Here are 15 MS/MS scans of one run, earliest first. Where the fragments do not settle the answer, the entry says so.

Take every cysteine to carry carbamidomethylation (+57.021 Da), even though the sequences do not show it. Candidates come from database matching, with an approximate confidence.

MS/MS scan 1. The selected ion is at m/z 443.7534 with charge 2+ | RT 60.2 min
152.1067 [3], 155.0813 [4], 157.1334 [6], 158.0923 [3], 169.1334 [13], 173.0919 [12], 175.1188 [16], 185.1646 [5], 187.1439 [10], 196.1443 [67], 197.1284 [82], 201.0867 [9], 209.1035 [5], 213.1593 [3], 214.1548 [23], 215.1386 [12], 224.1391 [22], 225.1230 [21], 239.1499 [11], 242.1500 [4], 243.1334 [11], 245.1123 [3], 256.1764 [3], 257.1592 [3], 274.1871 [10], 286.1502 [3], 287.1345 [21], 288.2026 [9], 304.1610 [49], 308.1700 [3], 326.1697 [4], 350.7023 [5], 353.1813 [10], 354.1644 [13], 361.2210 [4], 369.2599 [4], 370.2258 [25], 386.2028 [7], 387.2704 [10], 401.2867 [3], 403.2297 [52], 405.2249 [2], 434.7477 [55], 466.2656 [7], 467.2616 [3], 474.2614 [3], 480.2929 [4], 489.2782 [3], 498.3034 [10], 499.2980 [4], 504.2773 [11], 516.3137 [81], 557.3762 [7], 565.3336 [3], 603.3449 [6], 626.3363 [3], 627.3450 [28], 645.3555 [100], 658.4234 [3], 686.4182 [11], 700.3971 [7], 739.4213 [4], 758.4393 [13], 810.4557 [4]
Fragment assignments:
y5 645.3555
y4 516.3137
p-H2O^2+ 434.7477
y3 403.2297
y2 304.1610
y5-H2O 627.3450
b6^2+ 370.2258
a2 214.1548
b2-H2O 224.1391
b2-NH3 225.1230
y2-NH3 287.1345
y6 758.4393
b3-NH3 354.1644
internal LE 243.1334
b3-H2O 353.1813
y4-H2O 498.3034
b4-H2O 466.2656
y3-NH3 386.2028
internal LV-CO 185.1646
b6-H2O^2+ 361.2210
b2 242.1500
internal LVR 369.2599
internal VR 256.1764
y2-H2O 286.1502
b5-H2O 565.3336
internal LV 213.1593
Hits:
#1 QLELVRE	0.90
Formula: C38H67N11O13; Mass error: +0.3 ppm; Neutral mass: 885.492 Da
Probably mixed in: TLVAHALHAVGSR/3 at m/z 444.59, with y1 175.1188, b2 215.1386, y5 489.2782, y6 626.3363, y7 739.4213, y8 810.4557

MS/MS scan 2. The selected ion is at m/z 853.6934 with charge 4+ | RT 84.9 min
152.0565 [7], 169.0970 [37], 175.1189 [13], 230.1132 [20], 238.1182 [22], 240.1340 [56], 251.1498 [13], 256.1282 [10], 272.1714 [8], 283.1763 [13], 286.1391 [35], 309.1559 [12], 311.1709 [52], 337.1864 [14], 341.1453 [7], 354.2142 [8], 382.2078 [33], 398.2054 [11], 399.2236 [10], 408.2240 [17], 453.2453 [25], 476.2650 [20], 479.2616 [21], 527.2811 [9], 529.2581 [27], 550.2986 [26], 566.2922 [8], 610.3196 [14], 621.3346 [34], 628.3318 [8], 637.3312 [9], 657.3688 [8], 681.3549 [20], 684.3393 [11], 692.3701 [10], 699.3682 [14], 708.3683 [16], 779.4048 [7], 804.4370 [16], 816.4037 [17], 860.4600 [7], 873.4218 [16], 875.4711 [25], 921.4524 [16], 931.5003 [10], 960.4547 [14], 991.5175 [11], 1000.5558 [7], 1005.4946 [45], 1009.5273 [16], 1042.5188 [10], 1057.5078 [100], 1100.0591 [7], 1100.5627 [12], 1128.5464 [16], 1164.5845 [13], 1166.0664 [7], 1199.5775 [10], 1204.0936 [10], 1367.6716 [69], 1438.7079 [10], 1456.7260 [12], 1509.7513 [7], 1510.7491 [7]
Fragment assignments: none
Hits: unassigned
Neutral mass: 3410.744 Da

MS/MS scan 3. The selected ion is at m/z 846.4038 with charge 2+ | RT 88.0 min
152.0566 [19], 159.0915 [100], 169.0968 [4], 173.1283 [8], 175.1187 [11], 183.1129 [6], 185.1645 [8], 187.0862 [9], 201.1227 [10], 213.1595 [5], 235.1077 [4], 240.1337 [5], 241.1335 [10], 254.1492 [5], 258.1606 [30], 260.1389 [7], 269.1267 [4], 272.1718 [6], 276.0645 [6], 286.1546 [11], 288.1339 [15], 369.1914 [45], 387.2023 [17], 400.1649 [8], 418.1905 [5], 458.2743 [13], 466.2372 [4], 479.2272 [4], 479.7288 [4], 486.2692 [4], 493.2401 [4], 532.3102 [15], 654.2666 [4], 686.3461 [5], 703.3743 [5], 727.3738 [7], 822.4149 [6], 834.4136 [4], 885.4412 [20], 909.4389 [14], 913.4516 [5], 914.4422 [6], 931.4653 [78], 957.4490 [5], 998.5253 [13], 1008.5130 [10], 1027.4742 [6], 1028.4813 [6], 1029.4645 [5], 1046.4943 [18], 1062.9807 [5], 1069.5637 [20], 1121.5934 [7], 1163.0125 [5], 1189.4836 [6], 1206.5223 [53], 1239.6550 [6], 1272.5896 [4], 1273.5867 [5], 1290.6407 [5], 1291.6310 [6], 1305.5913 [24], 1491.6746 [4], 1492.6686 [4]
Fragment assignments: none
Hits: no confident match
Neutral mass: 1690.793 Da
Seems to contain ions of: LNGPAGLALGTGPDSVPR/2 at m/z 846.45, with y1 175.1187, y2 272.1718, y4 458.2743, y7 727.3738, y9 885.4412, y10 998.5253, y11 1069.5637

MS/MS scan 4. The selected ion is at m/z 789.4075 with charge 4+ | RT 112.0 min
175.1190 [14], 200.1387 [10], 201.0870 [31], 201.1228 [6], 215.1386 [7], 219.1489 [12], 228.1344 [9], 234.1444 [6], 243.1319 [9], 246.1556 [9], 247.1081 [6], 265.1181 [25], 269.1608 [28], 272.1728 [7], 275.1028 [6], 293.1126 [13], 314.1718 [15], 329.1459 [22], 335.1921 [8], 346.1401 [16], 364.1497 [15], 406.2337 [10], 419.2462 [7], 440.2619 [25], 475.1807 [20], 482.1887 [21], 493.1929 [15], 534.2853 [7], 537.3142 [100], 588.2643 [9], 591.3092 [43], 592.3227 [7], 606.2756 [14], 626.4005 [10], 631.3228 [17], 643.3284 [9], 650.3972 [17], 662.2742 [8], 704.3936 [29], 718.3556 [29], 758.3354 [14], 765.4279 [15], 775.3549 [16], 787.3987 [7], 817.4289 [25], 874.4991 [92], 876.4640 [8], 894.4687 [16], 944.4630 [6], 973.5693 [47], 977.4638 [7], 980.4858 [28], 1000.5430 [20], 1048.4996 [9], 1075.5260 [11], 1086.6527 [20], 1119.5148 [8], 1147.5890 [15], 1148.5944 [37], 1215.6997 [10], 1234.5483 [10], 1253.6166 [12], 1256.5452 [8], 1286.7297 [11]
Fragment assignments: none
Hits: unidentified
Neutral mass: 3153.601 Da
Seems to contain ions of: VFQGEREMAADNKILGQFNLEDIPPAPR/4 at m/z 789.65, with y1 175.1190, y2 272.1728, y4 440.2619, y5 537.3142, y6 650.3972, y7 765.4279, y8 894.4687, b11 1234.5483

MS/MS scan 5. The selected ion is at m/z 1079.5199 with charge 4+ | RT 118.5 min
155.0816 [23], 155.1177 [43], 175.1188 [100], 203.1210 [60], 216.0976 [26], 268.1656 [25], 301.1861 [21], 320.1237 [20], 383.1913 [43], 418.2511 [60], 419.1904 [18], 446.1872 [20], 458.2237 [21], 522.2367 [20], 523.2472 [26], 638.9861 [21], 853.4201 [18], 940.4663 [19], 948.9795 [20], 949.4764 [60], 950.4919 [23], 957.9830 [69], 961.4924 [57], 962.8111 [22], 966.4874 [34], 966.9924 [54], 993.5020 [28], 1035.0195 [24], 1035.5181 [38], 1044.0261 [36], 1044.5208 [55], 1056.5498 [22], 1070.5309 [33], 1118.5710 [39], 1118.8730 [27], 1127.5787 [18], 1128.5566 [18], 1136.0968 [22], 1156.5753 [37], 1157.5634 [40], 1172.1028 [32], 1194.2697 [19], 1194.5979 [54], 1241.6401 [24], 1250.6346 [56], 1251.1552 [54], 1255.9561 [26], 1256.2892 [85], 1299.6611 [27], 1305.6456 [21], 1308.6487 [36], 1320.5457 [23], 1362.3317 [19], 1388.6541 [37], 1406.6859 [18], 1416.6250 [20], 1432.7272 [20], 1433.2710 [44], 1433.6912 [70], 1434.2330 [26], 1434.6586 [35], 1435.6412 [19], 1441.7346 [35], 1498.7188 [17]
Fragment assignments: none
Hits: unidentified
Neutral mass: 4314.050 Da

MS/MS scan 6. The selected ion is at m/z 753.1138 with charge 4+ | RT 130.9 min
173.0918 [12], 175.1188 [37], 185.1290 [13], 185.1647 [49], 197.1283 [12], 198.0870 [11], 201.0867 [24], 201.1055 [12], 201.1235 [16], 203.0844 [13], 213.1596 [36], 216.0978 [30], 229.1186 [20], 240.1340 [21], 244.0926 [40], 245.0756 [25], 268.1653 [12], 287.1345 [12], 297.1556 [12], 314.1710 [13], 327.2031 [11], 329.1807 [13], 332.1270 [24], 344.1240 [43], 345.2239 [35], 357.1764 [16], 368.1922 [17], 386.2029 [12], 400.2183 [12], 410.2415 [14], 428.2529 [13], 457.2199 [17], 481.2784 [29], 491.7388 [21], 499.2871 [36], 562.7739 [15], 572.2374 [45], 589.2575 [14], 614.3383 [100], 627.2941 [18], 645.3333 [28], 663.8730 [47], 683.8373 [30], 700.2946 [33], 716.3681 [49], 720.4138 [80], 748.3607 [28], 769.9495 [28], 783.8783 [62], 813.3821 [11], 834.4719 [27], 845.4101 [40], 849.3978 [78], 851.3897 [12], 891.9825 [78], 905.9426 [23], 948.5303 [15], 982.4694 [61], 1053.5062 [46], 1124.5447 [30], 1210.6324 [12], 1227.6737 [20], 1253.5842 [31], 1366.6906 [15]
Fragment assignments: none
Hits: no confident match
Neutral mass: 3008.426 Da

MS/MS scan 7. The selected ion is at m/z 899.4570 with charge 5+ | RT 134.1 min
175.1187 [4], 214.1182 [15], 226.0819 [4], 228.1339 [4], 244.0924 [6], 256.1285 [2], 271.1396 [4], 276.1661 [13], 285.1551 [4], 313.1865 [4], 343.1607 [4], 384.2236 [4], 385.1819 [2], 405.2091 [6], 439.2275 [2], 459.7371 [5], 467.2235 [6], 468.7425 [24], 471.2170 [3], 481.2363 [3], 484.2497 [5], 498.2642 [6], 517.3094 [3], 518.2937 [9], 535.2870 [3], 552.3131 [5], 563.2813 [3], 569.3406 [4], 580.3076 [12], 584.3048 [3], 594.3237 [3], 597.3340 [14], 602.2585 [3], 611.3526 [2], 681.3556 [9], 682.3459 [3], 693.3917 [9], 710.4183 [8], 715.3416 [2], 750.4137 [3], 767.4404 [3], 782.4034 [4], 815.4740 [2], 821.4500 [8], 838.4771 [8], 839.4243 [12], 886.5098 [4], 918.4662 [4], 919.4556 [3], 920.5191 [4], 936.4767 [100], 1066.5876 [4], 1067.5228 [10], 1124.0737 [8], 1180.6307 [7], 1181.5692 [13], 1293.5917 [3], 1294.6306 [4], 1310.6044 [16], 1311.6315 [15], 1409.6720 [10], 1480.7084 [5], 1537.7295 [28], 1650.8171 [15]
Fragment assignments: none
Hits: no reliable match
Neutral mass: 4492.249 Da

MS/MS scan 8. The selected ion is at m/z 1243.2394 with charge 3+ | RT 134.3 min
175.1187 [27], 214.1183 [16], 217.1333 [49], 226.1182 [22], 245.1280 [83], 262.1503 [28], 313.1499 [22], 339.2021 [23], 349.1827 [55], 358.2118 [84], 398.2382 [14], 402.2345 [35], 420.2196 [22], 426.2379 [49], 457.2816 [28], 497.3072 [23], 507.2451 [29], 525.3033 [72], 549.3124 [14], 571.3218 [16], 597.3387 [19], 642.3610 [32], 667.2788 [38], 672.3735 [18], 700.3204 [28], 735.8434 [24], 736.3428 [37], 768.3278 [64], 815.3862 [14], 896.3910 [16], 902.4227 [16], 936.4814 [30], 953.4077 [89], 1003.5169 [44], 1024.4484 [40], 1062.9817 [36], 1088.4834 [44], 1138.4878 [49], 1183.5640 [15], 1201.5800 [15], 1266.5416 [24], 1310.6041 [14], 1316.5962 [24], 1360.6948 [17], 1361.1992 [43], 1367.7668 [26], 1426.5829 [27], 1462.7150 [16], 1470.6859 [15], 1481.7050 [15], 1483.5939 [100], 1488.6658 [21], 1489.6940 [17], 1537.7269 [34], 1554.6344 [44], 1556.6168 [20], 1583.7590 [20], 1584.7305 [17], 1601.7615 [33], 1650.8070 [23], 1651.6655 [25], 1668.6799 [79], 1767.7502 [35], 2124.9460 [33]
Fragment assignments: none
Hits: none found
Neutral mass: 3726.696 Da
Seems to contain ions of: SPQLVFDDADLDTALPFLVNAGCQNAGQTCSASSR/3 at m/z 1242.58, with y1 175.1187, y2 262.1503, b3 313.1499, y3 349.1827, y4 420.2196, b4 426.2379, b5 525.3033, y6 667.2788, b6 672.3735, y7 768.3278, y8 896.3910, b8 902.4227, y9 953.4077, y10 1024.4484, b10 1088.4834, y11 1138.4878, b11 1201.5800, y12 1266.5416, b12 1316.5962, y13 1426.5829, y14 1483.5939, y15 1554.6344, b15 1601.7615, y16 1668.6799, y17 1767.7502, y20 2124.9460

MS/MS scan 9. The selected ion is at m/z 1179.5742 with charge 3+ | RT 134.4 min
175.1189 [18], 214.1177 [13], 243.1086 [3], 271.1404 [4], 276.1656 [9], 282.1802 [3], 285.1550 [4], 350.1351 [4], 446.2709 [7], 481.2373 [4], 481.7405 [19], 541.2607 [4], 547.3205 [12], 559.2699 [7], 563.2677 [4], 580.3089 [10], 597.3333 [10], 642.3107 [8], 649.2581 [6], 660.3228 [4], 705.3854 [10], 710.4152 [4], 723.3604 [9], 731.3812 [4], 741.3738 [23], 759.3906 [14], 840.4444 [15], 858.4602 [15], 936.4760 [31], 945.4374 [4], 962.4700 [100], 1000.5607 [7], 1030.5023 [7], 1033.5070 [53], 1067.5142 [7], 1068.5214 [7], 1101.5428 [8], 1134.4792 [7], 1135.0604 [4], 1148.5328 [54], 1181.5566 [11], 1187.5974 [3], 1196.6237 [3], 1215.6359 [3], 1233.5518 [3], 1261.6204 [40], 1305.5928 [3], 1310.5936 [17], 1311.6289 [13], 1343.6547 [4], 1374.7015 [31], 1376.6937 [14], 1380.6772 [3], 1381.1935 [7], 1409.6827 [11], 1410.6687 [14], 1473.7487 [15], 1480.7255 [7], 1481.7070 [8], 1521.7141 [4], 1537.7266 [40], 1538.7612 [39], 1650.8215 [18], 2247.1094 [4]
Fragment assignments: none
Hits: unknown
Neutral mass: 3535.701 Da

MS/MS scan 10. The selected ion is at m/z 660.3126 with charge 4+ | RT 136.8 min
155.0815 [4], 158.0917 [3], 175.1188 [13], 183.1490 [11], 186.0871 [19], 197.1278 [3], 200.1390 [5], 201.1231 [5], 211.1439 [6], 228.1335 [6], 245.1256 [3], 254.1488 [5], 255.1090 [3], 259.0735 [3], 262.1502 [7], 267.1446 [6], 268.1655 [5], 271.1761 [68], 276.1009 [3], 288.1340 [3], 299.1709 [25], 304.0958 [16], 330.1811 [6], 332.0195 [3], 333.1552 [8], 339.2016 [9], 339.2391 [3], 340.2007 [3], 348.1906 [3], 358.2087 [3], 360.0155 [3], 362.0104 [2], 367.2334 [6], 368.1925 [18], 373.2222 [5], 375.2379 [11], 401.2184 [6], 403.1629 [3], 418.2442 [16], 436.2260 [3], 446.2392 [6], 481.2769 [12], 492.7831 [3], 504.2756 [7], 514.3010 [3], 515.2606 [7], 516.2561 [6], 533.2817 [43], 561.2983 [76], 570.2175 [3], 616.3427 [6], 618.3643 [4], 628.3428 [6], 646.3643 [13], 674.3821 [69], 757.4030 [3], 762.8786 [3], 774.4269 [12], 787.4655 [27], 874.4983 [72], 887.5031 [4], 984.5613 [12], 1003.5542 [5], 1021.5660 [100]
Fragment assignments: none
Hits: unidentified
Neutral mass: 2637.221 Da

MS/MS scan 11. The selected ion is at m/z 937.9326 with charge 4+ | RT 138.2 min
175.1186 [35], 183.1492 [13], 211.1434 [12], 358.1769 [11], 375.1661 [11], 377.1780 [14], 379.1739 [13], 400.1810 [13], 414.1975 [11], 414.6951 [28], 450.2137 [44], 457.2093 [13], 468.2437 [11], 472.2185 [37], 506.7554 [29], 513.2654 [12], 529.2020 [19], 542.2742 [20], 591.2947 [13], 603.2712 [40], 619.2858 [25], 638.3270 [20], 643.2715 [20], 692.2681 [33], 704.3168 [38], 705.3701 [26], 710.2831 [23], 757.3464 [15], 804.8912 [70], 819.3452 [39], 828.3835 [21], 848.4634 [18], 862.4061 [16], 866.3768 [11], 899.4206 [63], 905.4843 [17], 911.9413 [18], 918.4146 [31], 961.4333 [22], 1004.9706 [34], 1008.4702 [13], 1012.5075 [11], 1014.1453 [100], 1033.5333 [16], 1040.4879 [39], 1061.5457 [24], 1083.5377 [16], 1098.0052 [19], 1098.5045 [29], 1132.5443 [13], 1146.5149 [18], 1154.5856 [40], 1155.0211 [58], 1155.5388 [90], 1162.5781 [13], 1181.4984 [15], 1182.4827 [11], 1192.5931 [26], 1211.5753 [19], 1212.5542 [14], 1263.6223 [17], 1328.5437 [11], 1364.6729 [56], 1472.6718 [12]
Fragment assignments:
b9 899.4206
b9^2+ 450.2137
y5 603.2712
b12 1154.5856
y7 819.3452
y6 704.3168
y8 918.4146
b10^2+ 506.7554
b8^2+ 414.6951
b8 828.3835
internal PIMDAD 643.2715
b11^2+ 542.2742
b11 1083.5377
b7 757.3464
y3 377.1780
internal PIMD 457.2093
b7^2+ 379.1739
y10 1132.5443
b10 1012.5075
Hits:
#1 REEAEAAAALAAPIMDADIVDDDFDTLVDTPESRD with an M+1 precursor	0.90
Formula: C157H247N41O63S; Neutral mass: 3747.701 Da (M+1 peak)

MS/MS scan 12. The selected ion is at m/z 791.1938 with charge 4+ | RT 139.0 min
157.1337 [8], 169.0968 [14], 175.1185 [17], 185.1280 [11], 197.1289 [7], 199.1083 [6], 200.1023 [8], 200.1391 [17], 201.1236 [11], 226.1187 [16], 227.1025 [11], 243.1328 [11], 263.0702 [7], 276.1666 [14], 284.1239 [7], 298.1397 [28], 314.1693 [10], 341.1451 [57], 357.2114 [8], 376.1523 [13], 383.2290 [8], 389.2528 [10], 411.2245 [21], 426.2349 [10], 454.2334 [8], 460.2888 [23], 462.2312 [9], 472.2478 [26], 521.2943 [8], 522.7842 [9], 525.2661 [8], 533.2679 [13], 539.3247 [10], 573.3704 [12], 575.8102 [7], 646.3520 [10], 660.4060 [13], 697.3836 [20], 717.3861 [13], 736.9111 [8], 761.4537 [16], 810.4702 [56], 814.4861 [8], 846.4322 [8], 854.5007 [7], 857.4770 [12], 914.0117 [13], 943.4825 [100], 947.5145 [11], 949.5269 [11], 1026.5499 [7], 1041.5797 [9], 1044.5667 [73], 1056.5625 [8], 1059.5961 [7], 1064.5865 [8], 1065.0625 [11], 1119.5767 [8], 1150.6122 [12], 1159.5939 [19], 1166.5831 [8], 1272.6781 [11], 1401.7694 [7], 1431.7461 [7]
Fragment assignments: none
Hits: none found
Neutral mass: 3160.746 Da

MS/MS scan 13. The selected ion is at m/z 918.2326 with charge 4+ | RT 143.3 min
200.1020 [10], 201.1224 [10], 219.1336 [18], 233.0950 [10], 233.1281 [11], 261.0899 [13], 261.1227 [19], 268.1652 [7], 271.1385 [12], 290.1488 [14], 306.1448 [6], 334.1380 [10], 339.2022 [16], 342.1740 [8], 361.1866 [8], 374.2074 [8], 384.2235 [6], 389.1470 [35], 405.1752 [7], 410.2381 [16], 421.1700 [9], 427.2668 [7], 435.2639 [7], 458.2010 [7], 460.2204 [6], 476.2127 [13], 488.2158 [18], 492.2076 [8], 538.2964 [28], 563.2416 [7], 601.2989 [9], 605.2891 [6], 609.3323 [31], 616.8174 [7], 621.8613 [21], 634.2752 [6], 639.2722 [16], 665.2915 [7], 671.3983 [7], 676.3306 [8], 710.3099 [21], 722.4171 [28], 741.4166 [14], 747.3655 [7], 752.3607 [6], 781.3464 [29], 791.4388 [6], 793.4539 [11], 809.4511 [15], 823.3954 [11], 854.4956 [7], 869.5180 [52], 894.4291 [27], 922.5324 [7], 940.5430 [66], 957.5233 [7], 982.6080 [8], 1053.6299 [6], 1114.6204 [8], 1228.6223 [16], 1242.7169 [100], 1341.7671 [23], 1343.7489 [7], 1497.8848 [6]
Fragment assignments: none
Hits: unidentified
Neutral mass: 3668.901 Da
Seems to contain ions of: MEQVLGDIDKVILDGEGSGSQGVVPYLPLNELRK/4 at m/z 917.98, with b2 261.0899, b3 389.1470, b4 488.2158, b5 601.2989, y7 869.5180, y8 982.6080, b11 1228.6223, y10 1242.7169, y13 1497.8848

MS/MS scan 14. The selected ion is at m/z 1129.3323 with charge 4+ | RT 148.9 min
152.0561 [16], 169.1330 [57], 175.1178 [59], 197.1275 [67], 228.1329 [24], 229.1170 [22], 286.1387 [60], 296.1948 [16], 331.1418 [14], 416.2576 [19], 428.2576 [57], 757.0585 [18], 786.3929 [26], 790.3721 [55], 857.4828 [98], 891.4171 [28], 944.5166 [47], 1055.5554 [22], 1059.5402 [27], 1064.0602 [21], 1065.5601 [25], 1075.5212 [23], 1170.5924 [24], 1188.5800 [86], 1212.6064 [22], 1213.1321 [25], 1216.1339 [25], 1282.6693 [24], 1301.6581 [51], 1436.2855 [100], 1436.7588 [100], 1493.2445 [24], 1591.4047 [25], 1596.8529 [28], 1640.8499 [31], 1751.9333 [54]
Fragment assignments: none
Hits: unassigned
Neutral mass: 4513.300 Da

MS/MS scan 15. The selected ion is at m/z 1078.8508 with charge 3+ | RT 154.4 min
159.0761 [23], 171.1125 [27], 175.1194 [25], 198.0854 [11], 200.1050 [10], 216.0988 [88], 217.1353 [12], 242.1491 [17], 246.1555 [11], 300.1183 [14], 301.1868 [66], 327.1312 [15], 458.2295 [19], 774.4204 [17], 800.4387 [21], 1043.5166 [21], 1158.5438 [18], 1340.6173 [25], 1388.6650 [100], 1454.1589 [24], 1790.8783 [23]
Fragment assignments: none
Hits: unassigned
Neutral mass: 3233.531 Da

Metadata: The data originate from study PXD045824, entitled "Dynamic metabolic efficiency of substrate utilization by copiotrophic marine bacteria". The study's record names Alteromonas macleodii and Ruegeria pomeroyi DSS-3. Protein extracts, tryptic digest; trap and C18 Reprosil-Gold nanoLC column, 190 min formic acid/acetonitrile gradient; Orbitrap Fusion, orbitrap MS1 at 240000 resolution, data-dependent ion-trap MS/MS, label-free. Conditions of this sample: strain: DSS-3; material: cells; medium: glucose + acetate. The protease used was trypsin. The data come from Orbitrap Fusion.